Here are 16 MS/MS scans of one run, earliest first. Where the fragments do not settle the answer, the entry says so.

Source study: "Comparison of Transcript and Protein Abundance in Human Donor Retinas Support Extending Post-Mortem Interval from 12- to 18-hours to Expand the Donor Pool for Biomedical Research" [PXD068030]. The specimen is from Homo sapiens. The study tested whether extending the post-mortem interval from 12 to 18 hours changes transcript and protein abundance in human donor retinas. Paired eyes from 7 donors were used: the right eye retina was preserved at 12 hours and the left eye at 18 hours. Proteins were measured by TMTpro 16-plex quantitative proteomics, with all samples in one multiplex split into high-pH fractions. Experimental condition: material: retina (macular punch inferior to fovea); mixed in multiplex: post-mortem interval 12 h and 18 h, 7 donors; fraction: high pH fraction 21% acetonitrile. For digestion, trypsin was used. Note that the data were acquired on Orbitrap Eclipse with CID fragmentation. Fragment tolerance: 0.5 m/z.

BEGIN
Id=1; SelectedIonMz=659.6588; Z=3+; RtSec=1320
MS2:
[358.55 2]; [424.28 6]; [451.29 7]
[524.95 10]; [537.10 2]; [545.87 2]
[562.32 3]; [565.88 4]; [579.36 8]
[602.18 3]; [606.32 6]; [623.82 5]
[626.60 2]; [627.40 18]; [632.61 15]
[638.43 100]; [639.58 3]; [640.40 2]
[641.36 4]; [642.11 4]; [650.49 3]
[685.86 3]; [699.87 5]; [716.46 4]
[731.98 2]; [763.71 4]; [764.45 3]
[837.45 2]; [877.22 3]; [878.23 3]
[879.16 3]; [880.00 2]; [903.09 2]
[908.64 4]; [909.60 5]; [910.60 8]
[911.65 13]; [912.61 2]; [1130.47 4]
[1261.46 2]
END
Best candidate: [+304.2071]-RQC[+47.9847]M[+15.9949]QDMHQK[+304.2071], probability 35% / other, probability 65%
Fragment assignments: 424.28 y4^2, 451.29 y1, 545.87 y6^2, 562.32 y2-17, 565.88 b6^2, 579.36 y2, 699.87 b8^2, 716.46 y3, 1130.47 b6, 1261.46 b7

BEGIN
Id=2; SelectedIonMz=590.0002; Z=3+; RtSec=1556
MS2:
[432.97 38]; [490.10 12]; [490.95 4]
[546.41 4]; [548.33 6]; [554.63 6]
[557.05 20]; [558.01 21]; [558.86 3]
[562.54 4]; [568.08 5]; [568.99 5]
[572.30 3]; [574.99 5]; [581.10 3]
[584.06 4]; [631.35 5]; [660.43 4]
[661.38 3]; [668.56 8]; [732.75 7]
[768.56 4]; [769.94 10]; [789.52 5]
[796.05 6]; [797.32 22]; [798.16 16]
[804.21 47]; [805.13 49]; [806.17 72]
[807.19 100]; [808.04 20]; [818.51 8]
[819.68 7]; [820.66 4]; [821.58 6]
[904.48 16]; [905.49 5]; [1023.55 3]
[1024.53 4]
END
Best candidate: [+304.2071]-QLNEN[+0.9840]K[+304.2071]QER, probability 85% / [+304.2071]-QLN[+0.9840]ENK[+304.2071]QER, probability 10%
Too few site-determining ions to place the modification firmly.
PTMs: a TMTpro tag on the N-terminus, deamidation on N5 and a TMTpro tag on K6; Bond coverage: 6 of 8; Species: Homo sapiens
Fragment assignments for the first candidate: 432.97 y4^2, 490.10 y5^2, 546.41 b2, 660.43 b3, 668.56 y8^2, 789.52 b4, 797.32 b8^2, 904.48 b5, 905.49 b5 isotope

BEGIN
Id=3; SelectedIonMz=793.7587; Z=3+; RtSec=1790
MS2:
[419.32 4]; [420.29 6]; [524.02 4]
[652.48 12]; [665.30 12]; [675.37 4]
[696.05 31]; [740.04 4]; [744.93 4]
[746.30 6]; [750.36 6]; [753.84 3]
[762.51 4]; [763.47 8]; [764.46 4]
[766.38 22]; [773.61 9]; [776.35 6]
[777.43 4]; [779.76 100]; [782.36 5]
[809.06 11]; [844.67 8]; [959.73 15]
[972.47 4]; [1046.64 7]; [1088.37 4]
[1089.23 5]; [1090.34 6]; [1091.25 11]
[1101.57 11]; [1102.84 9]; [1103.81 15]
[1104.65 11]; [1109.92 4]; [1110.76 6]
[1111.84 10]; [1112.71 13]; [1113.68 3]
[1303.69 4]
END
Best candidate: [+304.2071]-R[+0.9840]TEAPESPC[+57.0215]PTGSK[+304.2071]PR, probability 85% / other, probability 15%
PTMs: a TMTpro tag on the N-terminus, citrullination on R1, carbamidomethylation on C9 and a TMTpro tag on K14; Bond coverage: 8 of 15; Species: Homo sapiens
Fragment assignments: 524.02 y7^2, 652.48 y9^2, 675.37 b3-17, 696.05 y10^2, 763.47 b4, 764.46 b4 isotope, 766.38 b11^2, 773.61 y4-18, 809.06 y12^2, 844.67 y13^2, 959.73 y15^2, 972.47 b6-17, 1046.64 y7, 1102.84 b15^2, 1303.69 y9

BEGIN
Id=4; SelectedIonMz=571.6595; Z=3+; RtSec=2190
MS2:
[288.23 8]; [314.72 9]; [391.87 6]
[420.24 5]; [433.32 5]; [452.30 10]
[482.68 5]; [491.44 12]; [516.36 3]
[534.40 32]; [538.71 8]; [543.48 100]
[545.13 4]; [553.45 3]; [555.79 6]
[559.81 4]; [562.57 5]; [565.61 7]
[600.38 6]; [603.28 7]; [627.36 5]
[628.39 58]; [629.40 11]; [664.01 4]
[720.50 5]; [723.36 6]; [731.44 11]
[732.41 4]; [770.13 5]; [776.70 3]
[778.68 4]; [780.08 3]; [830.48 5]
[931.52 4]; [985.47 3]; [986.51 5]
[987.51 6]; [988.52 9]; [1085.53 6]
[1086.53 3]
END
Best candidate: [+304.2071]-SVHPGTVQSELVR, probability 99%
PTMs: a TMTpro tag on the N-terminus; Bond coverage: 11 of 12; Species: Homo sapiens
Fragment assignments: 314.72 b3^2, 391.87 b5^2, 491.44 b2, 516.36 y4, 534.40 y10-18^2, 543.48 y10^2, 555.79 b8^2, 600.38 a3, 628.39 b3, 629.40 b3 isotope, 664.01 b10^2, 720.50 b11^2, 731.44 y6, 732.41 y6 isotope, 770.13 b12^2, 830.48 y7, 931.52 y8, 988.52 y9, 1085.53 y10, 1086.53 y10 isotope

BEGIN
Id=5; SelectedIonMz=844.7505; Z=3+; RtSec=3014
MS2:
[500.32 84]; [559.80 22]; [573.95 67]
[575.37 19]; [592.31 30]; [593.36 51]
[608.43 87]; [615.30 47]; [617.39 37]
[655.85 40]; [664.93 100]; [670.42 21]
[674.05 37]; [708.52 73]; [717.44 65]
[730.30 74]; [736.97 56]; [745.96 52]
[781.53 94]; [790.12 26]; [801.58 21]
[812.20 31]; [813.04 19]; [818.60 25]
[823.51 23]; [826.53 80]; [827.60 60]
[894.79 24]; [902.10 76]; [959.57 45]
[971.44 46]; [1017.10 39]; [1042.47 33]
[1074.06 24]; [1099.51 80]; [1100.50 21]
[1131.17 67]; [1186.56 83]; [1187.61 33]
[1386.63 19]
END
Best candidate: [+304.2071]-N[+0.9840]LHQSNFSLSGAQIDDNNPR, probability 85% / [+304.2071]-NLHQSN[+0.9840]FSLSGAQIDDNNPR, probability 10%
Too few site-determining ions to place the modification firmly.
PTMs: a TMTpro tag on the N-terminus and deamidation on N1; Bond coverage: 12 of 19; Species: Homo sapiens
Fragment assignments for the first candidate: 500.32 y4, 573.95 b7^2, 615.30 y5, 617.39 b8^2, 670.42 b3, 674.05 b9^2, 717.44 b10^2, 730.30 y6, 745.96 b11^2, 781.53 b12^2, 902.10 b14^2, 959.57 b15^2, 971.44 y8, 1017.10 b16^2, 1042.47 y9, 1074.06 b17^2, 1099.51 y10, 1100.50 y10 isotope, 1131.17 b18^2, 1186.56 y11, 1187.61 y11 isotope, 1386.63 y13

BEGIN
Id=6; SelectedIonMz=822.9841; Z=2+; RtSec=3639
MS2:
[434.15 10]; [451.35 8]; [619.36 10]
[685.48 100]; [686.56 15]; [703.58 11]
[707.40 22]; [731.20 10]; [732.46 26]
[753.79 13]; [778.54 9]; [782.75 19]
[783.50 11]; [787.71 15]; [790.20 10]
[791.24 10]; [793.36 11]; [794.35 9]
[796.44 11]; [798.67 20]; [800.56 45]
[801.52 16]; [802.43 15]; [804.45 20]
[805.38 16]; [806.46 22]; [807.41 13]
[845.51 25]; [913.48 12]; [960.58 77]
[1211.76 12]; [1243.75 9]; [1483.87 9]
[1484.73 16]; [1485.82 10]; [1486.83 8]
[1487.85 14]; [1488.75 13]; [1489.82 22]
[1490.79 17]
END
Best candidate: [+304.2071]-EANLLN[+0.9840]AVIVQR, probability 99%
PTMs: a TMTpro tag on the N-terminus and deamidation on N6; Bond coverage: 6 of 11; Species: Homo sapiens
Fragment assignments: 434.15 b1, 619.36 b3, 685.48 y6, 686.56 y6 isotope, 732.46 b4, 783.50 y7-17, 800.56 y7, 801.52 y7 isotope, 845.51 b5, 913.48 y8, 960.58 b6, 1211.76 y11, 1243.75 b9

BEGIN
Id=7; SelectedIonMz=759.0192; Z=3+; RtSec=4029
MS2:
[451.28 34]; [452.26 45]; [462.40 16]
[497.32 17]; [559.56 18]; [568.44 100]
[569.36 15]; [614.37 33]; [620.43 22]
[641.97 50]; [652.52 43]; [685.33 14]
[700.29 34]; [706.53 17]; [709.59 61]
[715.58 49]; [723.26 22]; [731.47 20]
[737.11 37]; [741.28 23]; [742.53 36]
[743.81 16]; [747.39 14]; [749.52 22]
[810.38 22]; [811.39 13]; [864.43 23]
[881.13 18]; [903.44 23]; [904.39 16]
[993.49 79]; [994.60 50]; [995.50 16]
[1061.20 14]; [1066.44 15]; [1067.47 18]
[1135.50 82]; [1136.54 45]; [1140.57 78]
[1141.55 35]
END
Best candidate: [+304.2071]-FPAEDEFPDLSAHNNHM, probability 99%
PTMs: a TMTpro tag on the N-terminus; Bond coverage: 11 of 16; Species: Homo sapiens
Fragment assignments: 452.26 b1, 462.40 y8^2, 497.32 b6^2 or y4-18, 568.44 y10^2, 620.43 b3, 641.97 y11^2, 706.53 y12^2, 709.59 b16^3, 723.26 y6, 731.47 b4-18, 749.52 b4, 810.38 y7, 811.39 y7 isotope, 864.43 b5, 881.13 b13^2, 903.44 y16-18^2, 993.49 b6, 994.60 b6 isotope, 1135.50 y10, 1136.54 y10 isotope, 1140.57 b7, 1141.55 b7 isotope

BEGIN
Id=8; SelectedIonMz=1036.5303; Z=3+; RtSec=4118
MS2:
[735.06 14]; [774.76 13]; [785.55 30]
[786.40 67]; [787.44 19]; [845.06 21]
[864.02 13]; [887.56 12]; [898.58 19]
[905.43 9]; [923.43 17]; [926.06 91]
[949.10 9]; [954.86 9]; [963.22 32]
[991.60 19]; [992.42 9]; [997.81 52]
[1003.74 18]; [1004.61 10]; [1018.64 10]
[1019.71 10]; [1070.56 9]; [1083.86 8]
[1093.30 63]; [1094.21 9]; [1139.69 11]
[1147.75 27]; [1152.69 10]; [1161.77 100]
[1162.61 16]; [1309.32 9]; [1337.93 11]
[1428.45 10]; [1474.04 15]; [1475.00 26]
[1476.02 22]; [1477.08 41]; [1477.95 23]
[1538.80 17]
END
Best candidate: [+304.2071]-Q[+0.9840]GGASQSDK[+304.2071]TPEELFHPLGADSQV, probability 40% / [+304.2071]-QGGASQ[+0.9840]SDK[+304.2071]TPEELFHPLGADSQV, probability 40% / other, probability 20%
Too few site-determining ions to place the modification firmly.
Species: Homo sapiens
Fragment assignments for the first candidate: 735.06 b9^2, 785.55 b10^2, 786.40 y8, 787.44 y8 isotope, 845.06 b18^3, 864.02 b19^3, 898.58 b12^2, 905.43 y9-18, 923.43 y9, 926.06 b21^3, 963.22 b13^2, 997.81 b23^3, 1070.56 y10, 1093.30 b15^2, 1152.69 b16-18^2, 1161.77 b16^2, 1309.32 y22^2, 1337.93 y23^2, 1538.80 y14

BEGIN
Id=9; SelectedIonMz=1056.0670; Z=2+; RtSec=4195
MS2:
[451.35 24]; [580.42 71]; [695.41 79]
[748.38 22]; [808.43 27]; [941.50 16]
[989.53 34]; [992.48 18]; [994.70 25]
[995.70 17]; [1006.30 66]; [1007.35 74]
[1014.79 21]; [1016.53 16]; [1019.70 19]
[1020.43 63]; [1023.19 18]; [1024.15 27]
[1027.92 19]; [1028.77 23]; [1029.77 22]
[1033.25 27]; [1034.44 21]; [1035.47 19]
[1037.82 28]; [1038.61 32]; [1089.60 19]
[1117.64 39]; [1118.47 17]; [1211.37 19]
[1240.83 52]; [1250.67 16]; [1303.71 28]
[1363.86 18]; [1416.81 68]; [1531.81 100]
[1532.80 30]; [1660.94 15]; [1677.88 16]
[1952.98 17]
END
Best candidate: [+304.2071]-EANELQQWIN[+0.9840]EK[+304.2071], probability 99%
PTMs: a TMTpro tag on the N-terminus, deamidation on N10 and a TMTpro tag on K12; Bond coverage: 9 of 11; Species: Homo sapiens
Fragment assignments: 451.35 y1, 580.42 y2, 695.41 y3, 748.38 b4, 808.43 y4, 989.53 b6, 994.70 y5, 995.70 y5 isotope, 1089.60 a7, 1117.64 b7, 1118.47 b7 isotope, 1250.67 y7, 1303.71 b8, 1363.86 y8, 1416.81 b9, 1531.81 b10, 1532.80 b10 isotope, 1660.94 b11, 1677.88 y11

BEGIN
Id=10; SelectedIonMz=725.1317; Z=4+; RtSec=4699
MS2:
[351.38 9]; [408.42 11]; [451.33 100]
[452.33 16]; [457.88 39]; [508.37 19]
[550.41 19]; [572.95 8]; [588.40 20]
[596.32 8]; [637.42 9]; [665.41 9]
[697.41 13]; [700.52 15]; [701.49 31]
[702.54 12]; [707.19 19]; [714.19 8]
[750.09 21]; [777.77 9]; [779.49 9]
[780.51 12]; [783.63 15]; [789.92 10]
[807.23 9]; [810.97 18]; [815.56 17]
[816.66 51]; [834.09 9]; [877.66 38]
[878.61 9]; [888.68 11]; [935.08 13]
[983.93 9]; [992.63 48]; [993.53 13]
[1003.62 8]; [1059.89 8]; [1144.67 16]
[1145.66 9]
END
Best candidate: [+304.2071]-VIAINVDDPDAAN[+0.9840]YNDINDVK[+304.2071], probability 45% / [+304.2071]-VIAINVDDPDAANYN[+0.9840]DINDVK[+304.2071], probability 40% / [+304.2071]-VIAINVDDPDAANYNDIN[+0.9840]DVK[+304.2071], probability 10%
Too few site-determining ions to place the modification firmly.
Species: Homo sapiens
Fragment assignments for the first candidate: 351.38 b4^2, 408.42 b5^2, 451.33 y1, 452.33 y1 isotope, 457.88 b6^2, 550.41 y2, 572.95 b8^2, 588.40 b3, 665.41 y3, 700.52 y9^2, 701.49 b4, 702.54 b4 isotope, 714.19 b11^2, 750.09 b12^2, 779.49 y4, 815.56 b5, 877.66 y13^2, 935.08 y14^2, 992.63 y15^2, 1003.62 b16^2, 1144.67 b8, 1145.66 b8 isotope

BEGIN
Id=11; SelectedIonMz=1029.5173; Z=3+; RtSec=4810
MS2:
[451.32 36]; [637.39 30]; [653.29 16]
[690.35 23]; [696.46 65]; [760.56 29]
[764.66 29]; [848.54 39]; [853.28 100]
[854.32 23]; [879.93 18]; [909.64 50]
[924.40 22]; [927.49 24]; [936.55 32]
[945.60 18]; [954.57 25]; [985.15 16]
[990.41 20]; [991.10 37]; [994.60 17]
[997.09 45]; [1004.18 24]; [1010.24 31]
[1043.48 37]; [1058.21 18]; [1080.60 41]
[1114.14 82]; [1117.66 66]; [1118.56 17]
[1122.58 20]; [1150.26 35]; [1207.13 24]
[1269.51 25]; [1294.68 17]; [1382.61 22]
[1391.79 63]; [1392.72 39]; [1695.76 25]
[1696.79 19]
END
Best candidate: [+304.2071]-QS[+79.9663]STPSAPELGQQPDVNISEWK[+304.2071], probability 30% / [+304.2071]-QSST[+79.9663]PSAPELGQQPDVNISEWK[+304.2071], probability 30% / [+304.2071]-QSS[+79.9663]TPSAPELGQQPDVNISEWK[+304.2071], probability 30% / [+304.2071]-QSSTPS[+79.9663]APELGQQPDVNISEWK[+304.2071], probability 10%
Too few site-determining ions to place the modification firmly.
Species: Homo sapiens
Fragment assignments for the first candidate: 451.32 y1, 637.39 y2, 690.35 b4-98, 696.46 y9^2, 760.56 y10^2, 848.54 b13^2, 853.28 y12^2 or y4, 909.64 y13^2, 945.60 b15-18^2 or b7-98, 954.57 b15^2, 997.09 precursor-98^3, 1004.18 b16^2, 1043.48 b7, 1058.21 y16^2, 1080.60 y6, 1117.66 b18^2, 1122.58 b8-18, 1150.26 y18^2, 1269.51 b9, 1294.68 y8, 1382.61 b10, 1391.79 y9, 1392.72 y9 isotope, 1695.76 b13, 1696.79 b13 isotope

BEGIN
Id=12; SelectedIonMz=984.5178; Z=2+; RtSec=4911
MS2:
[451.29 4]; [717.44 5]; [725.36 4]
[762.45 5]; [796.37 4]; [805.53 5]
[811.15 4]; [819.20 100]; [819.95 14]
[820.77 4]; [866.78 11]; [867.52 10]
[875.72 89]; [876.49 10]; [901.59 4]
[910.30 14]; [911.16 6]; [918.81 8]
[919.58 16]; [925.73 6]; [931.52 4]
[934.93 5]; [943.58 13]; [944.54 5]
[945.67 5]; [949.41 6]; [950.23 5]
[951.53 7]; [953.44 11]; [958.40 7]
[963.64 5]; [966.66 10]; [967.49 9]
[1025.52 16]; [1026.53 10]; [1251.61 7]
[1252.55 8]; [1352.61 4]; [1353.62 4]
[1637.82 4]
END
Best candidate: [+304.2071]-AVTGYNDPETGNIISL, probability 90%
PTMs: a TMTpro tag on the N-terminus; Bond coverage: 5 of 15; Species: Homo sapiens
Fragment assignments: 717.44 y7, 796.37 b5, 910.30 b6, 911.16 b6 isotope, 943.58 y9, 944.54 y9 isotope, 1025.52 b7, 1026.53 b7 isotope, 1251.61 b9, 1352.61 b10, 1353.62 b10 isotope

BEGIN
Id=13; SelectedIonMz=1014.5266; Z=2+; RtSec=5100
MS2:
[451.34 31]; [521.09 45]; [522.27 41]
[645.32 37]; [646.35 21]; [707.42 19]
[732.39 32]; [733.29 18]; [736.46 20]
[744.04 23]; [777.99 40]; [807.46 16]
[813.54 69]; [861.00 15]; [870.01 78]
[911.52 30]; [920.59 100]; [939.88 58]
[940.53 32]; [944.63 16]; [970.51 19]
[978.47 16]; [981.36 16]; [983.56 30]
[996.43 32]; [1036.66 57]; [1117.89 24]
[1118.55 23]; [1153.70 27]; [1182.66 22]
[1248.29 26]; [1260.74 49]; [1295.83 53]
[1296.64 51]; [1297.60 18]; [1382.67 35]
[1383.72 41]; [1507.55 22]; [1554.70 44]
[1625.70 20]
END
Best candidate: [+304.2071]-DLSSPSQYDTGVALTGL, probability 90%
PTMs: a TMTpro tag on the N-terminus; Bond coverage: 4 of 16; Species: Homo sapiens
Fragment assignments: 707.42 b4, 1182.66 b8, 1554.70 b12, 1625.70 b13

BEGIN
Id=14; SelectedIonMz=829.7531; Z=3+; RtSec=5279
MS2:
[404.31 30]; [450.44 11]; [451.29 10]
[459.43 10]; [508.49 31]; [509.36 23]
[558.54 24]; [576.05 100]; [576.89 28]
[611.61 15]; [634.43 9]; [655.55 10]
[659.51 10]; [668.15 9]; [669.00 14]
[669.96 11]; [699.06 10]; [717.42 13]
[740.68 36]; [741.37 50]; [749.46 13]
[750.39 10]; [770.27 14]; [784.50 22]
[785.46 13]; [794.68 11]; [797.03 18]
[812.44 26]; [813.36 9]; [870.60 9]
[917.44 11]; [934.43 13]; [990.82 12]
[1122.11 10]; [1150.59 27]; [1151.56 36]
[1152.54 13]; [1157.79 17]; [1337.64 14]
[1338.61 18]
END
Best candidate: [+304.2071]-VPADTEVVC[+47.9847]APPTAYIDFAR, probability 40% / other, probability 60%
Fragment assignments: 404.31 b1, 459.43 b6^2, 558.54 b8^2, 576.05 y10^2, 611.61 y11^2, 784.50 y6, 785.46 y6 isotope, 917.44 b6, 934.43 b15^2, 990.82 b16^2, 1150.59 y10, 1337.64 b10

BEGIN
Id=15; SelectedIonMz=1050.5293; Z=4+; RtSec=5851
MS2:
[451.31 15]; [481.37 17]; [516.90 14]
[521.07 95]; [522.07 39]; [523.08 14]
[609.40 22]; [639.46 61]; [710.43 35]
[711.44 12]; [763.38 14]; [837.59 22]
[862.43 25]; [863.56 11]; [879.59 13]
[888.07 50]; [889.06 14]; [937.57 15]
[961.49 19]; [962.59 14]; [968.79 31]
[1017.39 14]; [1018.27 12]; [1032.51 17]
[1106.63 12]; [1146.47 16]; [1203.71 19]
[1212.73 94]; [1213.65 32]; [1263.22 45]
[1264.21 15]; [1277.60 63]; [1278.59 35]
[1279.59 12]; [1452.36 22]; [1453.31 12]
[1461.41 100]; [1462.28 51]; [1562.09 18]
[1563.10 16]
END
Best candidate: [+304.2071]-VTEEVVANMPEGLTPDLVQEAC[+57.0215]ESELN[+0.9840]EVTGTK[+304.2071] picked at isotope +1, probability 85% / [+304.2071]-VTEEVVANMPEGLTPDLVQ[+0.9840]EAC[+57.0215]ESELNEVTGTK[+304.2071] picked at isotope +1, probability 5%
PTMs: a TMTpro tag on the N-terminus, carbamidomethylation on C22, deamidation on N27 and a TMTpro tag on K33; Bond coverage: 12 of 32; Species: Homo sapiens
Fragment assignments for the first candidate: 451.31 y1, 481.37 b6^2, 516.90 b7^2, 609.40 y3, 639.46 b9^2, 710.43 y4, 711.44 y4 isotope, 763.38 b4, 837.59 b13^2, 862.43 b5, 863.56 b5 isotope, 888.07 b14^2, 961.49 b6, 962.59 b6 isotope, 1032.51 b7, 1106.63 y17^2, 1146.47 b8, 1203.71 y19-18^2, 1212.73 y19^2, 1263.22 y20^2, 1277.60 b9, 1278.59 b9 isotope, 1452.36 b24^2 or y24-18^2, 1461.41 y24^2

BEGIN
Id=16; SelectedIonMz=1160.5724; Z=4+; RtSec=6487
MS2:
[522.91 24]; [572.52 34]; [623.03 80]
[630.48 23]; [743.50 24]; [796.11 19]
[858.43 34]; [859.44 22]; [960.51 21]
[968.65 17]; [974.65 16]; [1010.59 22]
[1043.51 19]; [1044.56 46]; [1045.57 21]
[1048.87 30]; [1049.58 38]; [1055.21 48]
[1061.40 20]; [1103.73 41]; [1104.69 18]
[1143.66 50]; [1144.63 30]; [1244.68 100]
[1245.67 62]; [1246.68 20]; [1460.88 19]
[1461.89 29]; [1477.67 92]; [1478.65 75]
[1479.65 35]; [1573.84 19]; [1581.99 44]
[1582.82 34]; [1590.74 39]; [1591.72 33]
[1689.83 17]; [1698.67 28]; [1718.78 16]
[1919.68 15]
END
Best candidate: [+304.2071]-VLLLDGEVTPYANTN[+0.9840]NNAVDC[+57.0215]NQVQLPQSDSSLQSLETSV picked at isotope +1, probability 10% / [+304.2071]-VLLLDGEVTPYAN[+0.9840]TNNNAVDC[+57.0215]NQVQLPQSDSSLQSLETSV picked at isotope +1, probability 10% / other, probability 80%
Fragment assignments for the first candidate: 522.91 b7^2, 572.52 b8^2, 623.03 b9^2, 630.48 b3, 743.50 b4, 858.43 b5, 1010.59 b16^2, 1044.56 b7, 1045.57 b7 isotope, 1143.66 b8, 1144.63 b8 isotope, 1244.68 b9, 1245.67 b9 isotope, 1460.88 b24^2, 1477.67 y14, 1478.65 y14 isotope, 1590.74 y15, 1591.72 y15 isotope, 1689.83 b13, 1718.78 y16